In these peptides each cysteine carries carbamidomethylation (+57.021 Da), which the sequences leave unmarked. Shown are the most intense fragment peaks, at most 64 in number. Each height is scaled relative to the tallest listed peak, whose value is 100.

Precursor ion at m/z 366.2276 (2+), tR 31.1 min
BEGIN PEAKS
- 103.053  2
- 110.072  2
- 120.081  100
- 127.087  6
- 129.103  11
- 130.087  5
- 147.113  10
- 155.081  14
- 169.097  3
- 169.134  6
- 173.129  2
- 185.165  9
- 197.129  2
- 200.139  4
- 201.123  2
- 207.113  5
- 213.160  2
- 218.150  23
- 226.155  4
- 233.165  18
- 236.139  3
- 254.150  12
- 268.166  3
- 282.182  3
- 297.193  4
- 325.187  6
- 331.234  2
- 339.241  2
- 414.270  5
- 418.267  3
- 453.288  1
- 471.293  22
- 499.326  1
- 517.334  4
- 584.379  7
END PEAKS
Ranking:
#1 FLGPVAK (99%)
Formula: C36H58N8O8 | Calculated monoisotopic mass: 730.4378 Da | Share of listed intensity explained: 83% | Bond coverage: 5 of 6 | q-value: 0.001 | Observed mass: 730.441 Da
Fragment annotation:
147.113  y(1) +K
218.150  y(2) +A
414.270  y(4) +PV
471.293  y(5) +G
584.379  y(6) +L
129.103  y(1)-H2O
130.087  y(1)-NH3
200.139  y(2)-H2O
201.123  y(2)-NH3
233.165  a(2)
127.087  internal GP-CO
155.081  internal GP
169.134  internal PV-CO
197.129  internal PV
254.150  internal GPV
268.166  internal LGP
325.187  internal GPVA
120.081  imm. F

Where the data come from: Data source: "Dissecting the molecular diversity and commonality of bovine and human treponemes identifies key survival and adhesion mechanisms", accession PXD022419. Recorded for this sample: organism: Treponema pedis; material: cell pellet. The protease used was trypsin. Spectra were acquired on Q Exactive.